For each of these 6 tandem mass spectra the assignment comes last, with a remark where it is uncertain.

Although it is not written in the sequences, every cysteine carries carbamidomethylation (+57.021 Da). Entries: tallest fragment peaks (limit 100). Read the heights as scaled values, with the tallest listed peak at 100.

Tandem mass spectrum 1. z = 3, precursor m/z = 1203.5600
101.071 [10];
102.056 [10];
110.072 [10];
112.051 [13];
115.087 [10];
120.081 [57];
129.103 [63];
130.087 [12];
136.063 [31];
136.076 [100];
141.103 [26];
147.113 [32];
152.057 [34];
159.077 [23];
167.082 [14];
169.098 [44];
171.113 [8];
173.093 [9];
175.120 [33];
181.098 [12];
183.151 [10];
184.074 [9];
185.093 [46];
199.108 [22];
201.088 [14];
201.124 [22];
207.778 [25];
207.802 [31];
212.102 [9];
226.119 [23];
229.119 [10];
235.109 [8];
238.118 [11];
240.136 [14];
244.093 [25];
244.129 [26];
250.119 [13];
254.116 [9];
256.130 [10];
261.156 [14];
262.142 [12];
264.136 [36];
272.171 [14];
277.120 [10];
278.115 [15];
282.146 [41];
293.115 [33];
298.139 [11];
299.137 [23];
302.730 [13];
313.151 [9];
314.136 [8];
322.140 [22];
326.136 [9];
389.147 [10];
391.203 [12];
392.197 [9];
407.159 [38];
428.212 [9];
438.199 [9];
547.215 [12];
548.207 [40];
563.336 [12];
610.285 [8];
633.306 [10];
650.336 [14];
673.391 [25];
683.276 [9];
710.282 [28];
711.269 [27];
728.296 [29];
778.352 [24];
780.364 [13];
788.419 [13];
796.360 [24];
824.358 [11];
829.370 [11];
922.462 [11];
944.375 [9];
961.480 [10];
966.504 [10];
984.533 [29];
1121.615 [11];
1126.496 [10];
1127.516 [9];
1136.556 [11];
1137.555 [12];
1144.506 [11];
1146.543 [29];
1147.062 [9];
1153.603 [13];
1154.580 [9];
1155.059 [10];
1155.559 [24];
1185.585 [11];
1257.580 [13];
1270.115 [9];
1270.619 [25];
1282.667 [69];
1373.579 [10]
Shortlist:
1. SAYENYLLPSSSPST[+79.9663]PSHSQIPNSPVDAQLVDK - 0.30
2. SAYENYLLPSSS[+79.9663]PSTPSHSQIPNSPVDAQLVDK - 0.20
3. SAYENYLLPSSSPS[+79.9663]TPSHSQIPNSPVDAQLVDK - 0.15
4. SAYENYLLPS[+79.9663]SSPSTPSHSQIPNSPVDAQLVDK - 0.05
5. another sequence or form - 0.30
The doubt is over which residue is modified.
Observed mass: 3607.658 Da
Fragment annotation for the first candidate:
ion	m/z
y1	147.113
y2	262.142
y6	673.391
y7	788.419
y9	984.533
y12	1282.667
y18^2	966.504
b2	159.077
b3	322.140
b6	728.296
y1-H2O	129.103
y1-NH3	130.087
y2-H2O	244.129
b5-H2O	547.215
b5-NH3	548.207
b6-H2O	710.282
b6-NH3	711.269
b7-NH3	824.358
int PNS	299.137
int YEN-H2O	389.147
int YEN	407.159
int PNSPVD	610.285
Q immonium	101.071
E immonium	102.056
H immonium	110.072
Y immonium	136.076

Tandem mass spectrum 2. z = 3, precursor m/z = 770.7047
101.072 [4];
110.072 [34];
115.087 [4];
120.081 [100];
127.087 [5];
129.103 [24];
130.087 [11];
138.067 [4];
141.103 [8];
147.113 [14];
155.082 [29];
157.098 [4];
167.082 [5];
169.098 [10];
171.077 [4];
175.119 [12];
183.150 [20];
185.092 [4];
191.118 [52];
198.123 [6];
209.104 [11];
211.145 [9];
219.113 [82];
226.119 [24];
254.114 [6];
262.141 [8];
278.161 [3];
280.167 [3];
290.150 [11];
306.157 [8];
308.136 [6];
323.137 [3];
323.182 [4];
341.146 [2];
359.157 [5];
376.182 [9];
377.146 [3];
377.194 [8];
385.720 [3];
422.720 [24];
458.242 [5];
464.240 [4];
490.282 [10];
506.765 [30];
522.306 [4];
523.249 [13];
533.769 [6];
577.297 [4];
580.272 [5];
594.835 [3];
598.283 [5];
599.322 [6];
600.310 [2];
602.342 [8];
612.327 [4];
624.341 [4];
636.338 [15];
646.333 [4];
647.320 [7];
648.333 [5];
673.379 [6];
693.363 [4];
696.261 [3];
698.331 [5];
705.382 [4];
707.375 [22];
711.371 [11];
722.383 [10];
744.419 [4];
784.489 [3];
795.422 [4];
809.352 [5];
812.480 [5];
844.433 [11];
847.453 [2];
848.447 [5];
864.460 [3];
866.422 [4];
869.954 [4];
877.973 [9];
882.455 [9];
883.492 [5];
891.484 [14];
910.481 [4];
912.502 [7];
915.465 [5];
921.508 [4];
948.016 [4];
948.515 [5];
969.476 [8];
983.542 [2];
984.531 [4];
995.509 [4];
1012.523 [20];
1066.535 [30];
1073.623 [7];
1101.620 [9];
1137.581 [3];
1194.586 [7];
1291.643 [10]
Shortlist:
1. S[+79.9663]PSSSGLLPLPGAPSSSWALYR - 0.50
2. SPSSS[+79.9663]GLLPLPGAPSSSWALYR - 0.30
3. SPS[+79.9663]SSGLLPLPGAPSSSWALYR - 0.05
4. another sequence or form - 0.15
The doubt is over which residue is modified.
Observed mass: 2309.092 Da
Fragment annotation for the first candidate:
ion	m/z
y1	175.119
y4	522.306
y6	795.422
y7	882.455
y8	969.476
y9	1066.535
y9^2	533.769
y10	1137.581
y11	1194.586
y12	1291.643
y12^2	646.333
b7	696.261
b8	809.352
b2-H3PO4	167.082
b3-H3PO4	254.114
b4-H3PO4	341.146
b7-H3PO4	598.283
b8-H3PO4	711.371
b10-H3PO4	921.508

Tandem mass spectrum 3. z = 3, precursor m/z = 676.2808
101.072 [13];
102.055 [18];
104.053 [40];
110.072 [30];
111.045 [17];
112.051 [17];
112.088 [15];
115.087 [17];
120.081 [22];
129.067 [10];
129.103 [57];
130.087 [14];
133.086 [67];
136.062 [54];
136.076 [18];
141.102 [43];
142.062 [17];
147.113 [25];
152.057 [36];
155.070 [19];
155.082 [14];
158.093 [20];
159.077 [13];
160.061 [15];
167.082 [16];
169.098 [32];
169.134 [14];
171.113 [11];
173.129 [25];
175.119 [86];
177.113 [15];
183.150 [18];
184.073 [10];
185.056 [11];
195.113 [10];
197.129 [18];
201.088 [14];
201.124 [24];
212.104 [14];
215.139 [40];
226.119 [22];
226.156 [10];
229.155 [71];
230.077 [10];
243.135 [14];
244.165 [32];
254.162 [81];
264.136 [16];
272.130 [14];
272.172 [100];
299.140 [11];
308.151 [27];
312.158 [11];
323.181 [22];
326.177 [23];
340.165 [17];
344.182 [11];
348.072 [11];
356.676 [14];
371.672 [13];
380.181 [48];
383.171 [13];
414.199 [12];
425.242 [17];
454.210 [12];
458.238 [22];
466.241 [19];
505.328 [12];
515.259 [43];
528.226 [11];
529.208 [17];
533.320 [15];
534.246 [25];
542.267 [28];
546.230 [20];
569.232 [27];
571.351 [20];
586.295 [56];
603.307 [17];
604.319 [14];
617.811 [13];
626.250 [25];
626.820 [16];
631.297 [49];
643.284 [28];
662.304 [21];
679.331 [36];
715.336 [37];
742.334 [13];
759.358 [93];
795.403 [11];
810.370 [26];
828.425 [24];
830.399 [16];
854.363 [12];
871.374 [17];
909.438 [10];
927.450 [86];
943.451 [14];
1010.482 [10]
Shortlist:
1. QYGAGS[+79.9663]PPMMPAPQNMNR - 0.99
Observed mass: 2025.821 Da
Fragment annotation:
ion	m/z
y1	175.119
y4	534.246
y5	662.304
y6	759.358
y6^2	380.181
y7	830.399
y8	927.450
y1-NH3	158.093
y6-NH3	742.334
y6-NH3^2	371.672
b6-H3PO4	546.230
b7-H3PO4	643.284
b9-H3PO4	871.374
a1	101.072
a2	264.136
int PQN	340.165
M immonium	104.053
R-NH3 immonium	112.088
Y immonium	136.076

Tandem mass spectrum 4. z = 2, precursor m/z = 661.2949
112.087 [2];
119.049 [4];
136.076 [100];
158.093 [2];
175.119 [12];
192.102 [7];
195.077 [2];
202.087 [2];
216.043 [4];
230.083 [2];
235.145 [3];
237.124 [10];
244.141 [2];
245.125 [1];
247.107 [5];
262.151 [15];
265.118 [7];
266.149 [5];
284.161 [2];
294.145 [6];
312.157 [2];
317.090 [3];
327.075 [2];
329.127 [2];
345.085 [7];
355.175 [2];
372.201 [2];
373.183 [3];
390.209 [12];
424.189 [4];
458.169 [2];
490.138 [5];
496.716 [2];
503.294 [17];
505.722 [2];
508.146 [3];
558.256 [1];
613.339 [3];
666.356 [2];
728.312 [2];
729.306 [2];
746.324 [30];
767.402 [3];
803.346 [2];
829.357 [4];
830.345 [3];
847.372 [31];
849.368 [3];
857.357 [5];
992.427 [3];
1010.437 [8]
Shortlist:
1. [-17.0265]-QTVYTY[+79.9663]IQSR - 0.99
Observed mass: 1320.575 Da
Fragment annotation:
ion	m/z
y1	175.119
y2	262.151
y3	390.209
y4	503.294
y5	746.324
y6	847.372
y6^2	424.189
y7	1010.437
y7^2	505.722
b3	312.157
y1-NH3	158.093
y2-H2O	244.141
y2-NH3	245.125
y3-H2O	372.201
y3-NH3	373.183
y5-H2O	728.312
y6-H2O	829.357
y6-NH3	830.345
y7-H2O	992.427
y7-H2O^2	496.716
b2-H2O	195.077
b3-H2O	294.145
b5-H2O	558.256
a3	284.161
int YT-CO	237.124
int YT-H2O	247.107
int YT	265.118
int TY[+79.9663]-CO	317.090
int TY[+79.9663]-H2O	327.075
int TY[+79.9663]	345.085
int TY[+79.9663]I	458.169
int YTY[+79.9663]-H2O	490.138
int YTY[+79.9663]	508.146
R-NH3 immonium	112.087
Y immonium	136.076
Y(ph) immonium	216.043

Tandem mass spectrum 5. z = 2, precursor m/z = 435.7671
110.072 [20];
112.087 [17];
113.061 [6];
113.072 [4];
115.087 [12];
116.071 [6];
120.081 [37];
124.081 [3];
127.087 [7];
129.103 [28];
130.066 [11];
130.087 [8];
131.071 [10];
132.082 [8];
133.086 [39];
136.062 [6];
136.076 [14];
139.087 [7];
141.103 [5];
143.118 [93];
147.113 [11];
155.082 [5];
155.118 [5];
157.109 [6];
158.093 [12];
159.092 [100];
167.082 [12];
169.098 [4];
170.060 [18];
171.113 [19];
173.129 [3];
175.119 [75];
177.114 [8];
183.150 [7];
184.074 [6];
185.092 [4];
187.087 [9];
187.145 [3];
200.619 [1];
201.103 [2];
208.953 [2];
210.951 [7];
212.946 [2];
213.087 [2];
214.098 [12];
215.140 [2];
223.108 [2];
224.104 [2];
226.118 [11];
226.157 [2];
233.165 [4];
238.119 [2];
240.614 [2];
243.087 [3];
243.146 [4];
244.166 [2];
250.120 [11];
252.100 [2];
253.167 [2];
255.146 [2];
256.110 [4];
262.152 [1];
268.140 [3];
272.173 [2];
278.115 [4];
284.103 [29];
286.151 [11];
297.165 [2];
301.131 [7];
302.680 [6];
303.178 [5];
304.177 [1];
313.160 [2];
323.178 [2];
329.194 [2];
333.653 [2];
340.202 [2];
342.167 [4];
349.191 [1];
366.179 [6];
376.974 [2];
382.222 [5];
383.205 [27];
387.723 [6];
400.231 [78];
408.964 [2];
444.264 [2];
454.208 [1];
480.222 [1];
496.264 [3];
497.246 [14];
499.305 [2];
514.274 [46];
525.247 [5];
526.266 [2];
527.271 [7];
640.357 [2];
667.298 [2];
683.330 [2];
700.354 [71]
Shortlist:
1. KGGPSLRR - 0.85
2. another sequence or form - 0.15
Observed mass: 869.520 Da
Fragment annotation:
ion	m/z
y1	175.119
b3	243.146
b4	340.202
y1-H2O	157.109
y1-NH3	158.093
b2-NH3	169.098
b3-NH3	226.118
b6-NH3^2	262.152
R-NH3 immonium	112.087

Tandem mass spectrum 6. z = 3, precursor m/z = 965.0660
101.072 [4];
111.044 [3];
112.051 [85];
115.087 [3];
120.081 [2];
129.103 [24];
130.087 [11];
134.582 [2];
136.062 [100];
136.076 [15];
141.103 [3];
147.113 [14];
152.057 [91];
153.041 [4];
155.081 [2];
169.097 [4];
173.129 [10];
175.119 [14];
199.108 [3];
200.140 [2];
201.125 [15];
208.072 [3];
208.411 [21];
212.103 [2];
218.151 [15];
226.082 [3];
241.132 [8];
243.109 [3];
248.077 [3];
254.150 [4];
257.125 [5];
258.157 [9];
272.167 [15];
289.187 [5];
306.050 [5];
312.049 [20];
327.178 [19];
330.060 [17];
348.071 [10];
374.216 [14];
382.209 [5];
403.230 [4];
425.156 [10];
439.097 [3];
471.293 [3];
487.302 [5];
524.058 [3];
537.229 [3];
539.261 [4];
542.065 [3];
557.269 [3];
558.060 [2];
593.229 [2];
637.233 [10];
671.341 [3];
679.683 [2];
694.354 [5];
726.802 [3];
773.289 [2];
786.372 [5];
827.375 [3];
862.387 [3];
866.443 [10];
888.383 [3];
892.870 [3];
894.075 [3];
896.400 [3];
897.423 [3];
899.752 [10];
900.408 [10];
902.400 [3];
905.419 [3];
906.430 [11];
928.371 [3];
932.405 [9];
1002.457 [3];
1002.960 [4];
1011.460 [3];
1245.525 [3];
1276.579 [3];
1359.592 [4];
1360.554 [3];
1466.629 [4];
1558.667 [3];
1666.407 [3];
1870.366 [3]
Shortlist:
1. TRS[+79.9663]PDYQQQYESTRS[+79.9663]PDYQNAAK - 0.60
2. TRS[+79.9663]PDYQQQYES[+79.9663]TRSPDYQNAAK - 0.15
3. TRS[+79.9663]PDYQQQY[+79.9663]ESTRSPDYQNAAK - 0.10
4. TRS[+79.9663]PDYQQQYEST[+79.9663]RSPDYQNAAK - 0.05
The doubt is over which residue is modified.
Observed mass: 2892.176 Da
Fragment annotation for the first candidate:
ion	m/z
y1	147.113
y2	218.151
y3	289.187
y4	403.230
y6	694.354
y8	906.430
y9^2	537.229
b2	258.157
b3	425.156
b5	637.233
b7	928.371
y1-H2O	129.103
y1-NH3	130.087
y2-H2O	200.140
y2-NH3	201.125
b2-NH3	241.132
b3-H3PO4	327.178
b5-H3PO4	539.261
p-H3PO4^3	932.405
int NAA	257.125
Q immonium	101.072
Y immonium	136.076

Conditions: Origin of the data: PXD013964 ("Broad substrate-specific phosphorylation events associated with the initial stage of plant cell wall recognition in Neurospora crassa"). Species: Neurospora crassa. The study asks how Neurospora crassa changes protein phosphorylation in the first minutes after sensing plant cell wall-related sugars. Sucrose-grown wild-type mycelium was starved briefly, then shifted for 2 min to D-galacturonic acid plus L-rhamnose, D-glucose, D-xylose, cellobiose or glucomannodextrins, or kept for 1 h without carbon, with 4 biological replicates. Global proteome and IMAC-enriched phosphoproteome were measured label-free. Enzyme used for proteolysis: trypsin. MS used: Q Exactive.